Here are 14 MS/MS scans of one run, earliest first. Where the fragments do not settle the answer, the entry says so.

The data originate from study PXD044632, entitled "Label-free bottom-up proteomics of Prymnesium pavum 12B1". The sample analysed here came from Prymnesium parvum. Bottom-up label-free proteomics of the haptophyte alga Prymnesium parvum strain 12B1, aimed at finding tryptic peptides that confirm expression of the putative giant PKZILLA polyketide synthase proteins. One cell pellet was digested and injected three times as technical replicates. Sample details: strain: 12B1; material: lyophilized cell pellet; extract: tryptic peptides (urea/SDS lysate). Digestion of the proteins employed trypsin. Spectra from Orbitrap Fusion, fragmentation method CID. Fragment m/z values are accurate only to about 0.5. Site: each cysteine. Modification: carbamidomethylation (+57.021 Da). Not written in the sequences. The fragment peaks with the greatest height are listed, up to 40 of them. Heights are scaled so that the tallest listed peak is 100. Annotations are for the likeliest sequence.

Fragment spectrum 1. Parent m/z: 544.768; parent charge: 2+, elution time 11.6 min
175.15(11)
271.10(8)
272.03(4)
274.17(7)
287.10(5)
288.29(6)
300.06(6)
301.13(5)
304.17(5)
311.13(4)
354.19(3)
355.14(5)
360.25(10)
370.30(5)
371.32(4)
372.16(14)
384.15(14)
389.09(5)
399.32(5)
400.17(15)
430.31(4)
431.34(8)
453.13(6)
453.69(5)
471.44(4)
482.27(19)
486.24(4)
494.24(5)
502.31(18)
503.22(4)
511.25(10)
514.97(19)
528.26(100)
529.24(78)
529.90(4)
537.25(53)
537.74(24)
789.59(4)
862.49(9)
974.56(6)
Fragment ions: none made
Top candidate: unidentified

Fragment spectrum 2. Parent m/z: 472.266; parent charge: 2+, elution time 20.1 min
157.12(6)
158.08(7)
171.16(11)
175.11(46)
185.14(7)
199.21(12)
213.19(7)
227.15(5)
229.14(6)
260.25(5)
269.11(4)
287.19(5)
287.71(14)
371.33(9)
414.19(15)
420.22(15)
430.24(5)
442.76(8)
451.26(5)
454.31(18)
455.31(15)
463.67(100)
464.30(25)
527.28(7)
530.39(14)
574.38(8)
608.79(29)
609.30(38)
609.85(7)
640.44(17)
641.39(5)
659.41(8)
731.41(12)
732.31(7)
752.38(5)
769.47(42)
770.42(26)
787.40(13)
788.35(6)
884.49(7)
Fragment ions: 157.12 [y1-H2O]; 158.08 [y1-NH3]; 175.11 [y1]; 287.19 [y2-NH3]; 414.19 [b3]; 463.67 [precursor-H2O++]; 527.28 [b4]; 530.39 [y4]; 640.44 [b5]; 659.41 [y5]; 752.38 [b6-NH3]; 769.47 [b6]; 787.40 [y6]; 788.35 [y6 isotope]
Top candidate: RQELLER, probability 95%
Molecular formula: C39H70N14O13 | Protein's organism: Prymnesium parvum

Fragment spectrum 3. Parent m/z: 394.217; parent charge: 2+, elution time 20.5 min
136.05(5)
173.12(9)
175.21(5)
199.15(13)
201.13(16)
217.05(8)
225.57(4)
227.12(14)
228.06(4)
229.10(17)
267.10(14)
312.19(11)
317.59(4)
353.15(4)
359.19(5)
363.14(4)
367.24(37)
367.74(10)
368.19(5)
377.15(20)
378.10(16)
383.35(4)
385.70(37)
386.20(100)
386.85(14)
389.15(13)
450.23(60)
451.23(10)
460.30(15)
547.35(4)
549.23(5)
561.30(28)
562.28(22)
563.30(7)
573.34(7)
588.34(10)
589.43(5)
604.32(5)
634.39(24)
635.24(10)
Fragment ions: none made
Top candidate: unidentified

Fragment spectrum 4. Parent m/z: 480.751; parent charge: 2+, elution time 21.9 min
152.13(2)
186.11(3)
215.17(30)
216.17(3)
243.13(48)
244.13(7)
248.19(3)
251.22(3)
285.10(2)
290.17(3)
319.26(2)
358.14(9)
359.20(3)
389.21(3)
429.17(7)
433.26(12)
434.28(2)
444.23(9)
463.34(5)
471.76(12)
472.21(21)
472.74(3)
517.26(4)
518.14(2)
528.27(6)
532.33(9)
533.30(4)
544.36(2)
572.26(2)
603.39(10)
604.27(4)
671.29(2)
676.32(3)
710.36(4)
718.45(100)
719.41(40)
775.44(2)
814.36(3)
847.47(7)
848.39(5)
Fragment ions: 215.17 [a2]; 243.13 [b2]; 429.17 [b4]; 433.26 [y3]; 434.28 [y3 isotope]; 471.76 [precursor-H2O++]; 528.27 [b5]; 532.33 [y4]; 533.30 [y4 isotope]; 718.45 [y6]; 719.41 [y6 isotope]; 847.47 [y7]; 848.39 [y7 isotope]
Top candidate: LESVVEER, probability 55%; something else, probability 45%

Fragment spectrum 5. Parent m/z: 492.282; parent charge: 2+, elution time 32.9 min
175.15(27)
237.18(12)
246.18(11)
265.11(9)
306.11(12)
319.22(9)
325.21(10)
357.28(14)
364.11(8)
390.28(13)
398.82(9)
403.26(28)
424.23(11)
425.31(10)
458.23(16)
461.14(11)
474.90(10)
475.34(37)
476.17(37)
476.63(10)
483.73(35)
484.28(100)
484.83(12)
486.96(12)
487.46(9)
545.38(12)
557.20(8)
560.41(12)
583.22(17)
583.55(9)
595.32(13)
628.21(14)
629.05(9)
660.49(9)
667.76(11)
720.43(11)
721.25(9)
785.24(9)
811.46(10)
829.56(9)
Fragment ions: none made
Top candidate: no peptide assigned

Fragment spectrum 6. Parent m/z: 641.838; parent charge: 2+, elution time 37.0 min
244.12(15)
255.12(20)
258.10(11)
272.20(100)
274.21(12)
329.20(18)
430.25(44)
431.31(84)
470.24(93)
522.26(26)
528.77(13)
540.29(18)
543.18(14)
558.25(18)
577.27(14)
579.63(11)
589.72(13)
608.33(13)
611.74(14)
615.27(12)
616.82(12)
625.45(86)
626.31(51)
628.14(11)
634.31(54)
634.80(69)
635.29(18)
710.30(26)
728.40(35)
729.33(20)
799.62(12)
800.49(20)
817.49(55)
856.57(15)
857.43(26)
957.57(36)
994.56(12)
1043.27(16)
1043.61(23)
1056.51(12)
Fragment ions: none made
Top candidate: no reliable match

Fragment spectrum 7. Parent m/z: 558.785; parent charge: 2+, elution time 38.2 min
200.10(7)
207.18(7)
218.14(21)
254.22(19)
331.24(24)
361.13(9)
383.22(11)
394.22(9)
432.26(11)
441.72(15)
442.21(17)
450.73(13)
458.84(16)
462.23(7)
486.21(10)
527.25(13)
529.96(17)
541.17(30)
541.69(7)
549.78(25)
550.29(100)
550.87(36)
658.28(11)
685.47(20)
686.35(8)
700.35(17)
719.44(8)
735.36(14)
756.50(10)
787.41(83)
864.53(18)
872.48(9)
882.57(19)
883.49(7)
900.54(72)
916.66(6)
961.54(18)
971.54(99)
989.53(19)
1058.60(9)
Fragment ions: 200.10 [y2-H2O]; 218.14 [y2]; 394.22 [y8++]; 458.84 [y9++ or b4]; 529.96 [b5]; 549.78 [precursor-H2O++]; 658.28 [y7]; 787.41 [y8]
Top candidate: AEEEARAAAAK, probability 60%; something else, probability 40%

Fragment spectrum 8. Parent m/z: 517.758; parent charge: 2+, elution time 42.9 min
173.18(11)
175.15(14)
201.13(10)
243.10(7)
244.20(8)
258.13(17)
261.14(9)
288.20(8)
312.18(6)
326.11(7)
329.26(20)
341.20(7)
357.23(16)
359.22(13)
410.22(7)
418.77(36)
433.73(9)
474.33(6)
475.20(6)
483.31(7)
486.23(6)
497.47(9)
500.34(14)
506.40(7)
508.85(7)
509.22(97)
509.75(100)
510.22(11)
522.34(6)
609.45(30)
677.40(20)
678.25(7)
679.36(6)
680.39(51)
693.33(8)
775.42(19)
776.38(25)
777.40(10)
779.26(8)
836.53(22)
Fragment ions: none made
Top candidate: no peptide assigned

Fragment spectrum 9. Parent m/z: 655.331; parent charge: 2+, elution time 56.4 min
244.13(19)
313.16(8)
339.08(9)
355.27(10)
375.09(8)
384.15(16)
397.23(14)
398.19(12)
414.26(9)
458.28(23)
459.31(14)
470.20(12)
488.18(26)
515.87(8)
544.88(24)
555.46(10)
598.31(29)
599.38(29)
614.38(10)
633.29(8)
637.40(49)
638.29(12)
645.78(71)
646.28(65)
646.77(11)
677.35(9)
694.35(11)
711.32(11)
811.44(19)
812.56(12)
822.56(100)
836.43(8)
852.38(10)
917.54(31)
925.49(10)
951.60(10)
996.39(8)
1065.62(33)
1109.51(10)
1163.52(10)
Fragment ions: 458.28 [y4]; 470.20 [b5-H2O]; 488.18 [b5]; 646.28 [precursor-H2O++]; 711.32 [a8]; 822.56 [y8]; 852.38 [b9]; 951.60 [y9]; 1163.52 [b12]
Top candidate: GDGEEPGPLPITK, probability 85%; something else, probability 15%
Molecular formula: C57H92N14O21 | Protein's organism: Prymnesium parvum

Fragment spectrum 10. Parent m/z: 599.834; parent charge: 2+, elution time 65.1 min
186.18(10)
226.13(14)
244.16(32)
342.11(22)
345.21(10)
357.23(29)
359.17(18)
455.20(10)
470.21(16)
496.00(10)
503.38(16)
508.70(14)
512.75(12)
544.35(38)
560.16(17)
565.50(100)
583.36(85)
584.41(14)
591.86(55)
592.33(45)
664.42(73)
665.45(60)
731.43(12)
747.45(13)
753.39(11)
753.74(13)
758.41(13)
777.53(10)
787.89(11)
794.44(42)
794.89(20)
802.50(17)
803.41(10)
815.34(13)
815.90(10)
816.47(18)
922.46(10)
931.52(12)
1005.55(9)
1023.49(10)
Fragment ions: none made
Top candidate: not identified

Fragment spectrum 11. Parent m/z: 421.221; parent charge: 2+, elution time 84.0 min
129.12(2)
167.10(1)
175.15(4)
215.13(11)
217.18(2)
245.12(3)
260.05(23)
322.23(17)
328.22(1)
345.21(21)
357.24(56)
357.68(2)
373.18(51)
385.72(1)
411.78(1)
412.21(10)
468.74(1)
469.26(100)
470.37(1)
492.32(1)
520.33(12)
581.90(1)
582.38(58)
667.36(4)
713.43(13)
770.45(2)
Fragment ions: 129.12 [b2]; 175.15 [y1]; 260.05 [b3]; 322.23 [y2]; 345.21 [a4]; 357.24 [y5++]; 373.18 [b4]; 412.21 [precursor-H2O++]; 469.26 [y3]; 470.37 [y3 isotope]; 520.33 [b5]; 582.38 [y4]; 667.36 [b6]; 713.43 [y5]; 770.45 [y6]
Top candidate: AGMIFFR, probability 90%
Molecular formula: C40H60N10O8S | Protein's organism: Prymnesium parvum

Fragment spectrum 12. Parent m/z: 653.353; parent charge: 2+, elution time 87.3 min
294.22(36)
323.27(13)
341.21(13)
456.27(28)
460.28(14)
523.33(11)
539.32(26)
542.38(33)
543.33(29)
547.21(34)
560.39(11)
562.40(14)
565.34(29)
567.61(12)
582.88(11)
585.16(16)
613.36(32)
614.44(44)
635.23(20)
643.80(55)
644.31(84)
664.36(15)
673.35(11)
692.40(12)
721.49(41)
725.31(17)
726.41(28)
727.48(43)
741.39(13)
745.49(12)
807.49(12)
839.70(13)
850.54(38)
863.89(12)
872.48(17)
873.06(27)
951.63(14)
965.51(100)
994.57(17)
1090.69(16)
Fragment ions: none made
Top candidate: unknown

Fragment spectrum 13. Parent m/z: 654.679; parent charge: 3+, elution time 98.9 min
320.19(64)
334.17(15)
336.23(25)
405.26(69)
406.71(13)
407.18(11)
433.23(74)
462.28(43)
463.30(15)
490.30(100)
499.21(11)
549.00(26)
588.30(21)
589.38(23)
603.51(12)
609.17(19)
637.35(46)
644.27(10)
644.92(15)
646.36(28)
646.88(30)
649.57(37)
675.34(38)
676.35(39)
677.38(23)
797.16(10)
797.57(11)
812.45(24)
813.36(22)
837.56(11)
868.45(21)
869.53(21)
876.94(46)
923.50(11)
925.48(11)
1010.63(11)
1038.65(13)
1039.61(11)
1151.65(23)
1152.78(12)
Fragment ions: none made
Top candidate: none found

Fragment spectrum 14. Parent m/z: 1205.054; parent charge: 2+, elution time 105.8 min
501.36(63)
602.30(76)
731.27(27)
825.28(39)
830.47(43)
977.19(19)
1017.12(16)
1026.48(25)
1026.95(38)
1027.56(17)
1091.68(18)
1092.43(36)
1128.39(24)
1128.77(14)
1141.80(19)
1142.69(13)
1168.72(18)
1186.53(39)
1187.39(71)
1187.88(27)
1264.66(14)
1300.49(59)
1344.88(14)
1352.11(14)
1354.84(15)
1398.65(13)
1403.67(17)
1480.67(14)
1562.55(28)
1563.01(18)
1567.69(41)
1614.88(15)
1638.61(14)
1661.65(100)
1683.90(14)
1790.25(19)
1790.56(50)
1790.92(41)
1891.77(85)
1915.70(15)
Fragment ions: none made
Top candidate: not identified